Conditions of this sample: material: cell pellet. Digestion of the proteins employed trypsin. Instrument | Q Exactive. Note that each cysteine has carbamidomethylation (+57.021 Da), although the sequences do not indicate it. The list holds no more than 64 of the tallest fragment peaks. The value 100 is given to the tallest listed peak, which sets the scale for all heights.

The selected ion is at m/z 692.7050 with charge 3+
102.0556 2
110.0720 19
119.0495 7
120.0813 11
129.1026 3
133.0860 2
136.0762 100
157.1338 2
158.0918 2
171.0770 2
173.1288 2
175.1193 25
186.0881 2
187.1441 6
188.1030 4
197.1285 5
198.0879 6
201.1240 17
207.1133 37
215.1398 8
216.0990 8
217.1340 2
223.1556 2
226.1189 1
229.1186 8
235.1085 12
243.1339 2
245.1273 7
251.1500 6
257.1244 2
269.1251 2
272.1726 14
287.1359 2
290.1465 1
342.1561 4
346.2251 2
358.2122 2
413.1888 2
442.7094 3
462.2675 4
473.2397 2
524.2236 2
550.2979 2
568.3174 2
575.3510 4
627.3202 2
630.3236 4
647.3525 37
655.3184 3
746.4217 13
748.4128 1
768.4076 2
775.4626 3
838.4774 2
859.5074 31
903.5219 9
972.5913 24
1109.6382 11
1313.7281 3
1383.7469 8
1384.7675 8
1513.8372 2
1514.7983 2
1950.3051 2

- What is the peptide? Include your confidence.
  YANTLEAGFHLLVPFIDR (confidence 0.99)

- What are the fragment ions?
  y1: 175.1193
y2: 290.1465
y4: 550.2979
y5: 647.3525
y6: 746.4217
y7: 859.5074
y8: 972.5913
y9: 1109.6382
y11: 1313.7281
y12: 1384.7675
y13: 1513.8372
b2: 235.1085
y1-17: 158.0918
y5-17: 630.3236
y13-18^2+: 748.4128
a2: 207.1133
internal AN: 186.0881
internal TL-28: 187.1441
internal NT-28: 188.1030
internal VP: 197.1285
internal NT-18: 198.0879
internal ID-28: 201.1240
internal TL: 215.1398
internal NT: 216.0990
internal PF-28: 217.1340
internal HL-28: 223.1556
internal ID: 229.1186
internal LE: 243.1339
internal PF: 245.1273
internal HL: 251.1500
internal ANT-18: 269.1251
internal ANT: 287.1359
internal GFH: 342.1561
internal PFI: 358.2122
internal PFID: 473.2397
Imm-E: 102.0556
Imm-H: 110.0720
Imm-F: 120.0813
Imm-Y: 136.0762